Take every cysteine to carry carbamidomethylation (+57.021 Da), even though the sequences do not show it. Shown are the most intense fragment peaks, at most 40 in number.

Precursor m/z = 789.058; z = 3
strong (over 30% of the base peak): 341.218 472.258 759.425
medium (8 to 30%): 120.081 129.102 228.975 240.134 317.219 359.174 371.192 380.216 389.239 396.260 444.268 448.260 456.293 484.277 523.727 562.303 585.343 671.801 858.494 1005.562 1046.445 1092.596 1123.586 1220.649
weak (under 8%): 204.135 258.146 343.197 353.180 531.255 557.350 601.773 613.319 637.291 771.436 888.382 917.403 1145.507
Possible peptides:
* KEPGEM(+15.99)TQEVGASFVPSSVIEK, probable
Modified residues: oxidation on M6; Intensity explained: 59%; Bond coverage: 10 of 21; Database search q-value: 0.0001; Neutral mass: 2364.152 Da; Order not shown by the fragments: K1-E2, P3-Q8, P16-V19, I20-K22
Fragment ions:
- y7+, 759.425
- y1-H2O+, 129.102
- imm. F, 120.081
- y8+, 858.494
- b2-H2O+, 240.134
- b9+, 1046.445
- y9+, 1005.562
- y12+, 1220.649
- y7++, 380.216
- y10+, 1092.596
- b9++, 523.727
- internal VPSS, 371.192
- internal PSSVI, 484.277
- y3+, 389.239
- b13-H2O++, 671.801
- b2+, 258.146
- b10+, 1145.507
- b8+, 917.403
- b11++, 601.773
- b12++, 637.291
- internal PSSVIE, 613.319

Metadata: Protease: trypsin. The mass spectrometer used was Orbitrap Exploris 480, with HCD as the fragmentation method.